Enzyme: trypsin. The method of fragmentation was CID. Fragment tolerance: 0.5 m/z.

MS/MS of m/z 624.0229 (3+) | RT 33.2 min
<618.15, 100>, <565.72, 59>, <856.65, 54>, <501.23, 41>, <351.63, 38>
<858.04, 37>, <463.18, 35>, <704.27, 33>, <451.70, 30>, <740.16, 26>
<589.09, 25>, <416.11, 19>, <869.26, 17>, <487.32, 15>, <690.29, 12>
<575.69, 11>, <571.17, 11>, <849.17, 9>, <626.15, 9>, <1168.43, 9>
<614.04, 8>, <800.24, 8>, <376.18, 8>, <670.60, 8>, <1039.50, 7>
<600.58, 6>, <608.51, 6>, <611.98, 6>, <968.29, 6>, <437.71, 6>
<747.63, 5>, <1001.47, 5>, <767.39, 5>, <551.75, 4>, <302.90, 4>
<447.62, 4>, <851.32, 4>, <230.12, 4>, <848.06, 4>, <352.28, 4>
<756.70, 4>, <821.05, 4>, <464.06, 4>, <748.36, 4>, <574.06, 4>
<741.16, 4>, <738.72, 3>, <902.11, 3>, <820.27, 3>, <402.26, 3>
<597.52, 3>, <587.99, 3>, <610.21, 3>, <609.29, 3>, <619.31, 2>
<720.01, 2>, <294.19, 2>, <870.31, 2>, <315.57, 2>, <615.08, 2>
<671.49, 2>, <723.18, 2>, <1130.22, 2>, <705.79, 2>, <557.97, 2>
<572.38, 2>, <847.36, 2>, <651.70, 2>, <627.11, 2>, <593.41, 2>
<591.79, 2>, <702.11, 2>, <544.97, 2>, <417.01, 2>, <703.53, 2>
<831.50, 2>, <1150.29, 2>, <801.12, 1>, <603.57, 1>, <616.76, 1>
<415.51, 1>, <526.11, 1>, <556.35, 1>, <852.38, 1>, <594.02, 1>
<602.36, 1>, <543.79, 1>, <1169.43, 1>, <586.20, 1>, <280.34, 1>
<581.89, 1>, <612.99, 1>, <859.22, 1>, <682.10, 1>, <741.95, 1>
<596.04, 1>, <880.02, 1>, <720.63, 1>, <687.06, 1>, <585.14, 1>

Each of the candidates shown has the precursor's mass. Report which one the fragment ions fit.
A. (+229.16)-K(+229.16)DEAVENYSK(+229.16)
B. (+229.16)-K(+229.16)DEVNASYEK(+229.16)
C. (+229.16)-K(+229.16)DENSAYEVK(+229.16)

The answer is A, (+229.16)-K(+229.16)DEAVENYSK(+229.16). For the b and y ions, the match counts are 22 for A, 11 for B and 13 for C.

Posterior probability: 99%
Fragment assignments:
m/z 618.15: precursor-H2O+++
m/z 565.72: b6++
m/z 501.23: b5++
m/z 351.63: b2++
m/z 463.18: y2
m/z 704.27: b8++
m/z 451.70: b4++
m/z 740.16: y4
m/z 416.11: b3++
m/z 869.26: y5
m/z 575.69: y8-H2O++
m/z 626.15: y3
m/z 1168.43: y8
m/z 376.18: y1
m/z 1039.50: y7
m/z 968.29: y6
m/z 1001.47: b5
m/z 464.06: y2 13C
m/z 741.16: y4 13C
m/z 870.31: y5 13C
m/z 627.11: y3 13C
m/z 1169.43: y8 13C